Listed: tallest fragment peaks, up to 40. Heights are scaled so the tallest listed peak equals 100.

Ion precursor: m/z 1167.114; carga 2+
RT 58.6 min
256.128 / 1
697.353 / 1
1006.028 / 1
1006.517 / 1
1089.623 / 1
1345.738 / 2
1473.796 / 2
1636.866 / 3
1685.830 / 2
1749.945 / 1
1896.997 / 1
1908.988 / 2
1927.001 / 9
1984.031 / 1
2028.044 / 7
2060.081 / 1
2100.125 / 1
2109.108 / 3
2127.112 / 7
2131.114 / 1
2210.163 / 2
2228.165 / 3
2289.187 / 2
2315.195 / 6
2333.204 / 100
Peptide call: TTAYFLYQQQGRLDKLTVTS
Confidence: 99%
Modified residues: none
Molecular formula: C105H165N27O33
Calculated mass: 2332.2063 Da
Observed mass: 2332.213 Da
Explained peaks:
2333.20,p
1927.00,b16
2028.04,b17
2127.11,b18
2109.11,b18-H2O
2228.17,b19
1636.87,y14
2210.16,b19-H2O
1908.99,b16-H2O
1685.83,b14
1345.74,y12
1473.80,y13
1749.95,y15
697.35,b6
2060.08,y17
1089.62,y10
2131.11,y18
256.13,b3-H2O
1897.00,y16

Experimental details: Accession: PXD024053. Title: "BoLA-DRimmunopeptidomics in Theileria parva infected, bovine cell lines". The specimen is from Bos taurus. Data were acquired on peptides that had not been treated with a protease.